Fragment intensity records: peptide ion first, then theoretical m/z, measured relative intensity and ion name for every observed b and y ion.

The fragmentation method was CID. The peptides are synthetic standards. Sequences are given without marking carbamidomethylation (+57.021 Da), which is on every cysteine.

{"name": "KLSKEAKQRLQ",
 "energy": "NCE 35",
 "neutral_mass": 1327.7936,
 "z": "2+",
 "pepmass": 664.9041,
 "mzs": [329.218, 416.262, 457.313, 500.799, 535.327, 544.320, 586.356, 591.870, 600.857, 657.393, 672.415, 743.452, 785.488, 872.495, 913.547, 1000.590, 1069.648, 1087.622, 1182.732, 1200.706],
 "intensities": [2, 15, 17, 2, 36, 100, 11, 96, 96, 38, 21, 62, 17, 55, 4, 15, 4, 21, 6, 4],
 "ann": ["b(3)", "y(3)", "b(4)", "y(8)(2+)", "b(9)(2+)", "y(4)", "b(5)", "b(10)(2+)", "y(10)(2+)", "b(6)", "y(5)", "y(6)", "b(7)", "y(7)", "b(8)", "y(8)", "b(9)", "y(9)", "b(10)", "y(10)"]}

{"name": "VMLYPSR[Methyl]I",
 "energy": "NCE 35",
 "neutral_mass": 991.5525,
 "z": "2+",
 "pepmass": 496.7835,
 "mzs": [231.116, 344.200, 381.729, 389.251, 431.236, 447.249, 486.303, 507.264, 604.316, 649.367, 762.451, 893.491],
 "intensities": [41, 34, 9, 2, 10, 5, 100, 22, 1, 51, 82, 1],
 "ann": ["b(2)", "b(3)", "y(6)(2+)", "y(3)", "b(7)(2+)", "y(7)(2+)", "y(4)", "b(4)", "b(5)", "y(5)", "y(6)", "y(7)"]}

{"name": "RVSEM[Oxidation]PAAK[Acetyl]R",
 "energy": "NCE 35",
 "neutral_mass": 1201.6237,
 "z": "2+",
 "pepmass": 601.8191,
 "mzs": [175.119, 256.177, 310.147, 343.209, 345.224, 358.673, 394.192, 416.262, 429.711, 430.718, 472.251, 474.234, 487.299, 514.763, 523.769, 584.352, 619.287, 716.340, 731.387, 787.377, 858.414, 860.429, 947.461, 1028.519, 1046.530],
 "intensities": [12, 4, 2, 6, 5, 2, 1, 12, 2, 1, 100, 6, 4, 10, 6, 47, 21, 2, 43, 11, 20, 5, 9, 30, 19],
 "ann": ["y(1)", "b(2)", "b(5)(2+)", "b(3)", "y(2)", "b(6)(2+)", "b(7)(2+)", "y(3)", "b(8)(2+)", "y(7)(2+)", "b(4)", "y(8)(2+)", "y(4)", "b(9)(2+)", "y(9)(2+)", "y(5)", "b(5)", "b(6)", "y(6)", "b(7)", "b(8)", "y(7)", "y(8)", "b(9)", "y(9)"]}

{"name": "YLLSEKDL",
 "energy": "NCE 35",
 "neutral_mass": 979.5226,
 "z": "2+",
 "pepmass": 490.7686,
 "mzs": [247.129, 277.155, 352.695, 375.224, 390.239, 425.221, 477.271, 504.266, 591.298, 606.313, 704.383, 734.408, 817.467, 849.435],
 "intensities": [1, 50, 3, 2, 14, 6, 2, 6, 32, 2, 100, 3, 1, 6],
 "ann": ["y(2)", "b(2)", "y(6)(2+)", "y(3)", "b(3)", "b(7)(2+)", "b(4)", "y(4)", "y(5)", "b(5)", "y(6)", "b(6)", "y(7)", "b(7)"]}

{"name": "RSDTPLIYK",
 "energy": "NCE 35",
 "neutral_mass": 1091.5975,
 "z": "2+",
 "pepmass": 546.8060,
 "mzs": [279.138, 310.176, 359.167, 392.222, 423.260, 460.215, 633.397, 670.352, 734.445, 783.436, 849.472, 936.504, 946.499],
 "intensities": [3, 43, 22, 2, 9, 7, 4, 35, 17, 100, 1, 2, 30],
 "ann": ["b(5)(2+)", "y(2)", "b(3)", "b(7)(2+)", "y(3)", "b(4)", "y(5)", "b(6)", "y(6)", "b(7)", "y(7)", "y(8)", "b(8)"]}

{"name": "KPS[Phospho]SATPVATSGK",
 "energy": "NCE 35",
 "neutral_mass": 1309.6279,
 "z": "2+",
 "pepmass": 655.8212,
 "mzs": [204.134, 226.155, 291.166, 330.190, 375.165, 392.214, 393.153, 424.699, 460.218, 463.251, 480.185, 510.742, 543.247, 551.223, 554.258, 562.320, 582.768, 591.774, 659.372, 760.420, 831.457, 848.391, 918.489, 919.428, 1020.476, 1085.487, 1107.508, 1164.530, 1182.540],
 "intensities": [5, 96, 14, 4, 2, 19, 4, 3, 2, 30, 3, 4, 15, 11, 19, 21, 11, 45, 9, 28, 17, 18, 51, 27, 6, 100, 3, 9, 5],
 "ann": ["y(2)", "b(2)", "y(3)", "y(7)(2+)", "b(7)(2+)", "y(4)", "b(3)", "b(8)(2+)", "b(9)(2+)", "y(5)", "b(4)", "b(10)(2+)", "y(11)(2+)", "b(5)", "b(11)(2+)", "y(6)", "b(12)(2+)", "y(12)(2+)", "y(7)", "y(8)", "y(9)", "b(8)", "y(10)", "b(9)", "b(10)", "y(11)", "b(11)", "b(12)", "y(12)"]}

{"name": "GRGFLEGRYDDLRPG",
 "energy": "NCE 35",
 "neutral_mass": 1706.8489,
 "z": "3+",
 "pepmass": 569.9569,
 "mzs": [173.092, 214.130, 437.238, 442.277, 496.251, 518.770, 524.762, 531.304, 557.304, 576.283, 589.283, 633.797, 645.826, 660.346, 672.331, 690.339, 719.360, 747.870, 768.389, 835.394],
 "intensities": [2, 1, 6, 77, 2, 3, 60, 4, 7, 9, 1, 100, 2, 30, 2, 2, 2, 13, 1, 4],
 "ann": ["y(2)", "b(2)", "b(8)(2+)", "y(4)", "y(8)(2+)", "b(9)(2+)", "y(9)(2+)", "b(5)", "y(5)", "b(10)(2+)", "y(10)(2+)", "b(11)(2+)", "y(11)(2+)", "b(6)", "y(6)", "b(12)(2+)", "y(12)(2+)", "y(13)(2+)", "b(13)(2+)", "y(7)"]}

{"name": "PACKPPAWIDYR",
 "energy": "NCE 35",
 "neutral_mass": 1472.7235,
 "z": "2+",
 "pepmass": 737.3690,
 "mzs": [329.128, 338.182, 453.209, 457.223, 509.261, 554.276, 566.293, 653.324, 688.843, 722.365, 752.373, 823.410, 908.445, 920.462, 1017.515, 1021.529, 1136.556, 1145.610],
 "intensities": [16, 26, 1, 16, 2, 2, 1, 8, 4, 2, 2, 1, 1, 6, 100, 2, 28, 5],
 "ann": ["b(3)", "y(2)", "y(3)", "b(4)", "y(8)(2+)", "b(5)", "y(4)", "y(10)(2+)", "y(11)(2+)", "b(7)", "y(5)", "y(6)", "b(8)", "y(7)", "y(8)", "b(9)", "b(10)", "y(9)"]}

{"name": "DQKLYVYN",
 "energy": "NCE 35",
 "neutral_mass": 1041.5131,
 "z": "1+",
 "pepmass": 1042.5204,
 "mzs": [372.188, 485.272, 558.256, 648.335, 671.340, 747.404, 799.435, 910.467, 927.493],
 "intensities": [2, 11, 1, 24, 4, 79, 11, 100, 36],
 "ann": ["b(3)", "b(4)", "y(4)", "b(5)", "y(5)", "b(6)", "y(6)", "b(7)", "y(7)"]}

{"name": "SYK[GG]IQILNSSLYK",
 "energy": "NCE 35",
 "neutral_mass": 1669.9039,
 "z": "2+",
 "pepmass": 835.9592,
 "mzs": [310.176, 356.187, 423.260, 424.237, 469.271, 493.241, 510.292, 589.843, 597.324, 606.325, 711.367, 734.383, 762.906, 792.443, 824.451, 847.467, 937.535, 960.551, 1065.594, 1074.594, 1161.626, 1178.678, 1248.658, 1361.742, 1420.816, 1524.806],
 "intensities": [4, 11, 4, 1, 2, 37, 6, 2, 18, 34, 100, 12, 1, 5, 35, 10, 31, 15, 68, 5, 5, 52, 2, 4, 1, 4],
 "ann": ["y(2)", "y(6)(2+)", "y(3)", "b(6)(2+)", "y(8)(2+)", "b(3)", "y(4)", "y(10)(2+)", "y(5)", "b(4)", "y(6)", "b(5)", "b(12)(2+)", "y(12)(2+)", "y(7)", "b(6)", "y(8)", "b(7)", "y(9)", "b(8)", "b(9)", "y(10)", "b(10)", "b(11)", "y(11)", "b(12)"]}